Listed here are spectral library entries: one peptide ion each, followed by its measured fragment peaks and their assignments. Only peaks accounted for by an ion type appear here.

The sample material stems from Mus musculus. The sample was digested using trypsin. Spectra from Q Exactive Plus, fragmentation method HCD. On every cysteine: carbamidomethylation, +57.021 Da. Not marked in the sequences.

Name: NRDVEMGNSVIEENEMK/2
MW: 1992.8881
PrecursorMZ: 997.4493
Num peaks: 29
147.112 39 y1+
244.092 16 internal EN
278.153 83 y2+
355.121 11 internal EEN-H2O
373.134 11 internal EEN
386.178 29 b3+
389.185 28 y3-H2O+
485.245 15 b4+
521.240 67 y4+
614.284 52 b5+
650.279 45 y5+
745.330 17 b6+
779.323 64 y6+
802.357 9 b7+
892.407 47 y7+
916.389 30 b8+
988.940 14 precursor-NH3++
1003.417 33 b9+
1074.499 34 a10+
1078.501 9 y9+
1102.495 87 b10+
1215.583 100 b11+
1249.563 12 y11+
1380.610 15 y12+
1473.658 58 b13+
1587.706 34 b14+
1608.733 11 y14+
1716.761 57 b15+
1847.786 13 b16+
Match probability: 0.99

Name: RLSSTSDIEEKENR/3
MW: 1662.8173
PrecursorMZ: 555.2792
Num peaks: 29
175.119 12 y1+
201.123 6 internal LS
215.139 4 internal IE-CO
243.134 4 internal IE
272.135 3 y2-NH3+
289.162 17 y2+
329.171 5 y5-H2O++
393.690 8 y6-H2O++
418.204 22 y3+
426.245 4 b4-H2O+
444.255 5 b4+
459.238 8 y7++
527.295 3 b5-H2O+
545.305 6 b5+
546.300 24 y4+
614.326 5 b6-H2O+
632.335 6 b6+
657.332 5 y5-H2O+
675.342 35 y5+
730.341 3 b7-NH3+
747.362 100 b7+
786.374 7 y6-H2O+
787.365 4 y6-NH3+
804.383 36 y6+
860.445 14 b8+
917.468 5 y7+
989.486 13 b9+
1032.498 4 y8+
1118.539 6 b10+
Match probability: 0.99